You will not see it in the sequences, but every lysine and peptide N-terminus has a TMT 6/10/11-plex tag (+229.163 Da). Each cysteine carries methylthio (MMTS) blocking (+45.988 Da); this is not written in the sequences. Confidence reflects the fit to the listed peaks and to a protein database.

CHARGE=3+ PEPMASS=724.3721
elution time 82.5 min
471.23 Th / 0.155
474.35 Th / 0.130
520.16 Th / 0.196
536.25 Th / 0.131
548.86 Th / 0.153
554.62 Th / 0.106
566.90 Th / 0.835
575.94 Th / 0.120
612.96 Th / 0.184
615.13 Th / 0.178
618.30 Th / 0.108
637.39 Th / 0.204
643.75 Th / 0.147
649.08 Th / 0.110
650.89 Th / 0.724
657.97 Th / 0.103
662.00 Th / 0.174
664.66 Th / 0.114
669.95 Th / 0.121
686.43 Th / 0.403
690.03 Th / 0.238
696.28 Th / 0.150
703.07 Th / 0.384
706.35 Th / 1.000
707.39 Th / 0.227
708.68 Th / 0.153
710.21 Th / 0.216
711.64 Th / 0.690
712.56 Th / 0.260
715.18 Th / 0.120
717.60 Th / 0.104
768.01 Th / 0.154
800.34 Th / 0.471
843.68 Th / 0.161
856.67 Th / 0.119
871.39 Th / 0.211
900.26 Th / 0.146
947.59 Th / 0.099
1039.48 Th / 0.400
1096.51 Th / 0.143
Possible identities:
  TIVADAM(+15.99)QGPAAYSDLFR (probable)
Mods: oxidation on M7
Formula: C93[13C]4H152N23[15N]O30S
Mass error: +0.6 ppm
Bond coverage: 6 of 17
Protein: E3 ubiquitin-protein ligase RNF213 (RNF213, Q63HN8)
Protein positions: 2780-2797
Taxon: Homo sapiens
Order taken from the database: T1-M7, P10-A11, S14-R18
Assigned peaks:
ion	m/z
y9(2+)	520.16
y10(2+)	548.86
b9(2+)	566.90
y11(2+)	612.96
y5	637.39
b11(2+)	650.89
y12(2+) or b12(2+)	686.43
b13(2+)	768.01
y6	800.34
y7	871.39
b7	947.59
y9	1039.48
y10	1096.51

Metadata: The material is from Homo sapiens. enzyme=trypsin. Instrument used: Orbitrap Fusion Lumos. Fragmentation used: CID. Fragment masses are of low resolution, good to about 0.5 m/z.